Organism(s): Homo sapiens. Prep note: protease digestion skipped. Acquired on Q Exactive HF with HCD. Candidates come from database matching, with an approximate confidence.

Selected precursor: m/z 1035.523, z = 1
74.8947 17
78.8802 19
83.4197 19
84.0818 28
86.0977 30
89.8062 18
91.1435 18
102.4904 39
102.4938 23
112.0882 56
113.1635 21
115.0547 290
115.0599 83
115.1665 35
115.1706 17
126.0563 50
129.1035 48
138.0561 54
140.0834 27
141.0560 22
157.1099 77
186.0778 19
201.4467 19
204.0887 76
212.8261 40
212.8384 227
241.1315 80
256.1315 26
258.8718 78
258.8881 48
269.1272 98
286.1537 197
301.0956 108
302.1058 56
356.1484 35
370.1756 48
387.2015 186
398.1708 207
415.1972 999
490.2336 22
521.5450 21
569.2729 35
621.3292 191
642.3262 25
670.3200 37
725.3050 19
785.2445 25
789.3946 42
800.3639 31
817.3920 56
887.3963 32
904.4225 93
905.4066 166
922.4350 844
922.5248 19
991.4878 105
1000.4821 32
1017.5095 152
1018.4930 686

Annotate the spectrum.
86.0977 -> Imm-L/I, 112.0882 -> Imm-R-NH3, 256.1315 -> int(PGT), 286.1537 -> b2, 356.1484 -> int(EEP), 387.2015 -> a3, 415.1972 -> b3, 490.2336 -> int(PGTFS), 569.2729 -> b5, 621.3292 -> y6, 642.3262 -> a6, 670.3200 -> b6, 789.3946 -> a7, 800.3639 -> b7-NH3, 817.3920 -> b7, 887.3963 -> b8-NH3, 904.4225 -> b8, 1017.5095 -> precursor-H2O, 1018.4930 -> precursor-NH3

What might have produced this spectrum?
REEPGTFSI (near certain)

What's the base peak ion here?
m/z 415.1972 is due to b3, that is, the first 3 residues (REE), charge 1+.